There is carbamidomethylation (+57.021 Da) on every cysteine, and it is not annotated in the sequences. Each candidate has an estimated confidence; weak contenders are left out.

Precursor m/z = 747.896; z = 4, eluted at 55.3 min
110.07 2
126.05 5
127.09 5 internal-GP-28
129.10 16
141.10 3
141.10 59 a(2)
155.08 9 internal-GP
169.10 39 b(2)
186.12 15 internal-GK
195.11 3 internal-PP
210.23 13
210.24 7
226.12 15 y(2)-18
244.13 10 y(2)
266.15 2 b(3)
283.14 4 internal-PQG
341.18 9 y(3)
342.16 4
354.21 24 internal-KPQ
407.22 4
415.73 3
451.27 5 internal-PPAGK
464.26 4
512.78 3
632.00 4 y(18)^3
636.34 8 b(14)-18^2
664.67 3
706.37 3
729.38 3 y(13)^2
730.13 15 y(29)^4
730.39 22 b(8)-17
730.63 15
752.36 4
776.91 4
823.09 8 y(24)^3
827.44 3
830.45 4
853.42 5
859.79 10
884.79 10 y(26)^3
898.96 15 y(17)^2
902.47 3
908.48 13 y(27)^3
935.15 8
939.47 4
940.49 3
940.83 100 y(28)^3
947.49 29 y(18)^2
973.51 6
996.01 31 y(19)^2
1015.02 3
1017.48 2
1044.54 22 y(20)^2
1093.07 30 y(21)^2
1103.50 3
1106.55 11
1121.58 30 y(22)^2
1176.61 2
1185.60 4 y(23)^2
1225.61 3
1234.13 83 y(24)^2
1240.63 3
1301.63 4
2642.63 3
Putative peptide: APPAGKPQGPPPPPQGGRPPRPAQGQ[Deamidated]QPPQ (25%) or APPAGKPQGPPPPPQGGRPPRPAQ[Deamidated]GQQPPQ (25%) or APPAGKPQGPPPPPQGGRPPRPAQGQQ[Deamidated]PPQ (20%) or APPAGKPQGPPPPPQ[Deamidated]GGRPPRPAQGQQPPQ (15%)
The doubt is over which residue is modified.
From protein: Basic salivary proline-rich protein 4 (PRB4, P10163) | Taxon: Homo sapiens | Observed mass: 2987.555 Da

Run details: The sample comes from Homo sapiens. Recorded for this sample: material: stimulated saliva; extract: LysC and trypsin digest; method: nano-LC C18 reversed phase, Q Exactive HF, top12 DDA HCD. Peptide fragmentation: HCD.